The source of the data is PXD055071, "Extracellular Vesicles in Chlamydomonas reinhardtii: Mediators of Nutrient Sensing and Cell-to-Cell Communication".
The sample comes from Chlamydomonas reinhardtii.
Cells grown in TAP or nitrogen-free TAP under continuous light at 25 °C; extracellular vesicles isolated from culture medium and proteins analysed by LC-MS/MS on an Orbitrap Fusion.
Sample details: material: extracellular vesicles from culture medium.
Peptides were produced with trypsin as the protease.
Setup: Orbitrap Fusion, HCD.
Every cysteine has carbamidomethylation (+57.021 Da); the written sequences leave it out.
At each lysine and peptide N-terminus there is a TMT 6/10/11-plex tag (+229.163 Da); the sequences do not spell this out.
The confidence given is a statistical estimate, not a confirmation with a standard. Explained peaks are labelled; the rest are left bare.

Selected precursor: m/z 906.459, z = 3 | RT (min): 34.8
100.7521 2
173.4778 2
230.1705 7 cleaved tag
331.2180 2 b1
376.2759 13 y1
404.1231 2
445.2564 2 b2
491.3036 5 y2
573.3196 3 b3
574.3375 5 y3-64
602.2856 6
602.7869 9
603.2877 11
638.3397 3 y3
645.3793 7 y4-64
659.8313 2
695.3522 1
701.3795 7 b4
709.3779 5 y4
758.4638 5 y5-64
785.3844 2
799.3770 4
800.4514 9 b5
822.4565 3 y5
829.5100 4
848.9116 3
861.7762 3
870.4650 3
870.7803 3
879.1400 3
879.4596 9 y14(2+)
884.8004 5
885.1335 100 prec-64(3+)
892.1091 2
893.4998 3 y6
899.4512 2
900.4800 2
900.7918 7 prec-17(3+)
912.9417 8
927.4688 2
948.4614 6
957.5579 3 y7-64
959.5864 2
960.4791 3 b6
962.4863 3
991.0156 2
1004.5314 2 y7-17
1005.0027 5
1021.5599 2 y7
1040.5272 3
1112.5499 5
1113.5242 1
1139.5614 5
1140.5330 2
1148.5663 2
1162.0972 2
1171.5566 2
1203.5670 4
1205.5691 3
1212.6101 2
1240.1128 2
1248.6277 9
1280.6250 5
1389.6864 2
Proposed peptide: TNQQVCNELASTVQALAM[+15.9949]DK with a sodium ion in place of a proton (+21.982 Da) (unlocalised) (fairly high, 90%)
Organism: Chlamydomonas reinhardtii